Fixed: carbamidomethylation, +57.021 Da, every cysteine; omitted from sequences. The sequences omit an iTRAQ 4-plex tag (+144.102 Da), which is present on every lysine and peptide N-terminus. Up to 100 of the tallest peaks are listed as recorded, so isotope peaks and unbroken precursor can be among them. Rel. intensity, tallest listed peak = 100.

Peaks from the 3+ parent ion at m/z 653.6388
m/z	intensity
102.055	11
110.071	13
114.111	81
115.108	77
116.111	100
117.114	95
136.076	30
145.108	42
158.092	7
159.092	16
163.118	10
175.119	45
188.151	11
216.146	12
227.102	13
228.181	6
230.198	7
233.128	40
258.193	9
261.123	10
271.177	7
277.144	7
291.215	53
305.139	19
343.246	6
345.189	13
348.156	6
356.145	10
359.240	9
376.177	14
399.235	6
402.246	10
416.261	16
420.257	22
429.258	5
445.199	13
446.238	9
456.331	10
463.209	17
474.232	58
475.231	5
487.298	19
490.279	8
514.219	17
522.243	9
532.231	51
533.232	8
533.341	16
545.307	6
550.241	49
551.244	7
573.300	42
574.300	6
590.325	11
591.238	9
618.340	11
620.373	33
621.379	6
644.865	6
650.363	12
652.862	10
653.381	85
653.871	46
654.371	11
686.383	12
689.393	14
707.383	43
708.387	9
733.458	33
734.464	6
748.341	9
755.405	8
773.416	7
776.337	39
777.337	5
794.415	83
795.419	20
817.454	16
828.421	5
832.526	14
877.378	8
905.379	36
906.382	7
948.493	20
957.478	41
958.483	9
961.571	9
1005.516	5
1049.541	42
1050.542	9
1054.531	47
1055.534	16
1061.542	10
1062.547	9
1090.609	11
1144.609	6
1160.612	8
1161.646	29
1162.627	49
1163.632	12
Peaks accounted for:
ion	m/z
y_1	175.119
y_3	359.240
y_4	416.261
y_5	487.298
y_6	650.363
y_7	707.383
y_8	794.415
y_9	957.478
y_10	1054.531
b_1	305.139
b_2	376.177
b_3	463.209
b_4	550.241
b_6	776.337
b_7	905.379
y_1-NH3	158.092
y_2-NH3	271.177
y_4-NH3	399.235
b_3-H2O	445.199
b_4-H2O	532.231
a_1	277.144
a_4	522.243
a_6	748.341
a_7	877.378
internal PYS	348.156
internal PEE	356.145
immonium E	102.055
immonium Y	136.076
whole tag	145.108
reporter ion	114.111
reporter ion	115.108
reporter ion	116.111
reporter ion	117.114
b_4-H2O isotope	533.232
b_4 isotope	551.244
y_7 isotope	708.387
b_6 isotope	777.337
y_8 isotope	795.419
b_7 isotope	906.382
y_9 isotope	958.483
y_10 isotope	1055.534
Leading candidate: CASSPEEPYSGYAGALR
How sure: very strong
Elemental formula: C81[13C]3H127N22[15N]O29S
Precursor error: -0.8 ppm
Cleavages seen: 14 of 16
From protein: Lactotransferrin (Ltf, P08071)
Location: 199-215
Species: Mus musculus
Neutral mass: 1957.895 Da

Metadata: The sample derives from Mus musculus. Conditions of this sample: material: sperm; itraq mix: Cmtm4 knockout and wild type. Enzyme: trypsin. Data were collected on Q Exactive.